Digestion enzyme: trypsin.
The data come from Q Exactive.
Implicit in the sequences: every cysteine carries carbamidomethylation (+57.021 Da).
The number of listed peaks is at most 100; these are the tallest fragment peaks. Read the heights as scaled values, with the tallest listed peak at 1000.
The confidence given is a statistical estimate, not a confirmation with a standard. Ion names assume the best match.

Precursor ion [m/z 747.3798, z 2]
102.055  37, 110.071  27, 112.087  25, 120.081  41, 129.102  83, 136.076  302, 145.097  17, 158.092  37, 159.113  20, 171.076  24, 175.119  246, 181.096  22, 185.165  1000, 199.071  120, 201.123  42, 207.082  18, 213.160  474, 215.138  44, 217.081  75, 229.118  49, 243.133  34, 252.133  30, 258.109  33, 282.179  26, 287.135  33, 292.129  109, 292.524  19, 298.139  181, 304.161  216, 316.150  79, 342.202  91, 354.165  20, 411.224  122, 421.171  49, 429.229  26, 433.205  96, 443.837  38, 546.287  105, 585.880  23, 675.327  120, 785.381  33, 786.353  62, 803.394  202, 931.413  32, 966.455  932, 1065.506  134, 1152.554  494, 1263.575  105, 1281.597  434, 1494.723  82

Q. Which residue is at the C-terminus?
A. Arginine, R.

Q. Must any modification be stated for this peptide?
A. No, none to report.

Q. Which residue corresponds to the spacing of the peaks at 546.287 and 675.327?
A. gap=129.040; residue=glutamate (E); residue mass=129.043

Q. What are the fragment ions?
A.
mz,ion
102.055,imm E
112.087,imm R-NH3
136.076,imm Y
158.092,y1-NH3
175.119,y1
185.165,a2
199.071,ES-H2O internal
201.123,VE-CO internal
213.160,b2
215.138,EL-CO internal
217.081,ES internal
229.118,VE internal
243.133,EL internal
258.109,QE internal
287.135,y2-NH3
292.129,YQ internal
298.139,VES-H2O internal
304.161,y2
316.150,VES internal
342.202,b3
411.224,b4-H2O
421.171,YQE internal
429.229,b4
433.205,y3
546.287,y4
675.327,y5
785.381,y6-H2O
786.353,y6-NH3
803.394,y6
966.455,y7
1152.554,y9
1263.575,y10-H2O
1281.597,y10

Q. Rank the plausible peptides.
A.
1. LVESVYQELEER	0.99

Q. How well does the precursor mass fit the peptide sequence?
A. The m/z should be 747.3777 in theory, so the error is +2.7 ppm.

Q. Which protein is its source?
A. Phosphoenolpyruvate-protein phosphotransferase (ptsI, A0A0B7GSZ7, Treponema phagedenis), residues 407 to 418.

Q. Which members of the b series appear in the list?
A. b2, b3 and b4.

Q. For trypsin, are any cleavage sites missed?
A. Zero.